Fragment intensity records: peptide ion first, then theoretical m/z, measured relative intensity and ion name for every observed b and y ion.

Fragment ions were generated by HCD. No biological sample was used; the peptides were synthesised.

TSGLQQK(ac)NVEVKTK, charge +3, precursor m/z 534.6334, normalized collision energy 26
147.11 1 y1+
189.09 17 b2+
246.11 4 b3+
248.16 4 y2+
352.22 2 y6++
359.19 3 b4+
376.26 4 y3+
393.21 2 b7++
409.24 1 y7++
450.23 1 b8++
475.32 5 y4+
487.25 2 b5+
494.30 5 y8++
499.77 1 b9++
558.32 8 y9++
604.37 11 y5+
615.31 2 b6+
622.35 20 y10++
678.90 8 y11++
703.43 5 y6+
707.41 100 y12++
750.92 38 y13++
785.42 1 b7+
817.48 7 y7+
899.46 1 b8+
987.58 2 y8+
1115.64 2 y9+

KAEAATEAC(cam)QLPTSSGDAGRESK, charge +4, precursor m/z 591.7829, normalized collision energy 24
234.14 1 y2+
351.18 1 b7++
386.70 4 b8++
397.86 14 y12+++
400.22 2 b4+
435.55 4 y13+++
466.71 2 b9++
471.26 3 b5+
497.23 2 y10++
530.74 8 b10++
531.58 3 y15+++
547.76 4 y11++
572.30 2 b6+
587.28 12 b11++
596.28 100 y12++
647.35 5 y6+
652.83 14 y13++
701.35 8 b7+
716.85 9 y14++
722.33 3 y21+++
772.38 8 b8+
796.87 7 y15++
832.39 4 y16++
932.41 3 b9+
993.46 2 y10+
1060.47 9 b10+
1173.56 3 b11+

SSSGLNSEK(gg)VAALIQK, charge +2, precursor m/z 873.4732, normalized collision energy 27
147.11 31 y1+
275.17 93 y2+
319.12 21 b4+
388.26 86 y3+
432.21 27 b5+
501.34 57 y4+
546.25 22 b6+
572.38 64 y5+
623.31 22 b12++
643.41 98 y6+
657.87 34 y11++
679.85 13 b13++
742.48 61 y7+
742.93 44 y13++
762.33 15 b8+
786.44 61 y14++
829.96 11 y15++
984.62 60 y8+
1004.46 34 b9+
1103.53 34 b10+
1113.66 41 y9+
1174.57 22 b11+
1200.69 100 y10+
1245.61 33 b12+
1314.74 100 y11+
1358.69 45 b13+
1471.78 36 b14+

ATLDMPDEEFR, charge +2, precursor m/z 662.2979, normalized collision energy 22
173.09 13 b2+
175.12 2 y1+
286.18 2 b3+
322.19 3 y2+
396.68 3 y6++
401.20 21 b4+
451.23 2 y3+
462.20 8 y7++
532.24 19 b5+
576.26 18 y9++
580.27 3 y4+
626.78 4 y10++
695.30 3 y5+
792.35 100 y6+
923.39 22 y7+
1038.42 35 y8+
1151.50 12 y9+

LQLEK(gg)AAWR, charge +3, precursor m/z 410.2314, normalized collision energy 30
175.12 31 y1+
242.15 59 b2+
355.23 8 b3+
361.20 41 y2+
373.21 14 y5++
432.24 81 y3+
484.28 6 b4+
494.27 10 y7++
503.27 100 y4+
745.41 22 y5+
874.45 18 y6+

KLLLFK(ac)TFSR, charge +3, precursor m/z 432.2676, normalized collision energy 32
175.12 18 y1+
242.19 2 b2+
262.15 20 y2+
340.69 3 y5++
355.27 11 b3+
409.22 40 y3+
414.22 3 y6++
468.35 23 b4+
510.27 100 y4+
615.42 19 b5+
680.37 23 y5+
785.53 2 b6+
827.44 3 y6+